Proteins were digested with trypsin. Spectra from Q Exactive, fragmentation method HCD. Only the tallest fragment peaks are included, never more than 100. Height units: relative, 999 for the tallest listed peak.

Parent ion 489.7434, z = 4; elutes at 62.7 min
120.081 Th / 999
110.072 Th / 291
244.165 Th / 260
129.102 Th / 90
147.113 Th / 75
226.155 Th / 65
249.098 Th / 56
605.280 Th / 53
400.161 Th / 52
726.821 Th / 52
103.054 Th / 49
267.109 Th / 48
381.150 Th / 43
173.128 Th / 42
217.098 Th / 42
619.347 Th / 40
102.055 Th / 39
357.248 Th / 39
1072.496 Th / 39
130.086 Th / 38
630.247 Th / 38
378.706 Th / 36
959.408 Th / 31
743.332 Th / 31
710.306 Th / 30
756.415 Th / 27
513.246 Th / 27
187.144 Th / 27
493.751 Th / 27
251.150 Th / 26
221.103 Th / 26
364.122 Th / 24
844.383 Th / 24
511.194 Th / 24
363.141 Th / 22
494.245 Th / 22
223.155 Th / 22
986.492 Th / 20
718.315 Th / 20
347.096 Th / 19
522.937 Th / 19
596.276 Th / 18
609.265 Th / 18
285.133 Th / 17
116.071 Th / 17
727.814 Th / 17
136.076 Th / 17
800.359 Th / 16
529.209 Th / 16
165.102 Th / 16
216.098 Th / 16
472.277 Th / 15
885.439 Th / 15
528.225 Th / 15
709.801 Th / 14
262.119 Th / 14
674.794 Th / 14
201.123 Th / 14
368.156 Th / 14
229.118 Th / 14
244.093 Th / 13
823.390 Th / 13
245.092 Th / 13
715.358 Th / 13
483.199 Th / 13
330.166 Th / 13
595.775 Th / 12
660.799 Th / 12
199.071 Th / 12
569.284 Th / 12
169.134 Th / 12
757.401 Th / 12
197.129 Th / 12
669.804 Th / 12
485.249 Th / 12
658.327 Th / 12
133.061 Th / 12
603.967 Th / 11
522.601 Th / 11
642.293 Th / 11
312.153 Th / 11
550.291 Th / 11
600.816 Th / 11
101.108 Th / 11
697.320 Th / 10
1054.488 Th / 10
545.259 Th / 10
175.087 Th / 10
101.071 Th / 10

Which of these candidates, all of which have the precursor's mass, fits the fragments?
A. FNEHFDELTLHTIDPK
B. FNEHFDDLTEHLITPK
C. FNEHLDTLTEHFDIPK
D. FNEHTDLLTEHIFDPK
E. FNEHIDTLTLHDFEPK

FNEHLDTLTEHFDIPK (C).

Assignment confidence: 99%
Matched peaks: 101.11 [K immonium], 102.06 [E immonium], 110.07 [H immonium], 120.08 [F immonium], 129.10 [y1-18], 130.09 [y1-17], 147.11 [y1], 201.12 [internal LD-28], 216.10 [internal NE-28], 223.16 [internal HL-28], 226.16 [y2-18], 229.12 [internal LD], 244.09 [internal NE], 244.17 [y2], 245.09 [b2-17], 249.10 [internal EH-18], 251.15 [internal HL], 262.12 [b2], 267.11 [internal EH], 285.13 [internal HF], 312.15 [b5-18(2+)], 330.17 [internal LDT], 357.25 [y3], 363.14 [internal NEH-18], 368.16 [internal TEH], 378.71 [y6(2+)], 381.15 [internal NEH], 400.16 [internal HFD], 472.28 [y4], 493.75 [y8(2+)], 511.19 [b4-17], 513.25 [internal HFDI], 522.60 [y13(3+)], 522.94 [y13(3+) 13C], 528.23 [b4], 550.29 [y9(2+)], 600.82 [y10(2+)], 619.35 [y5], 658.33 [y11(2+)], 660.80 [b11-17(2+)], 800.36 [b13(2+)], 885.44 [y7], 986.49 [y8], 1054.49 [b9-17]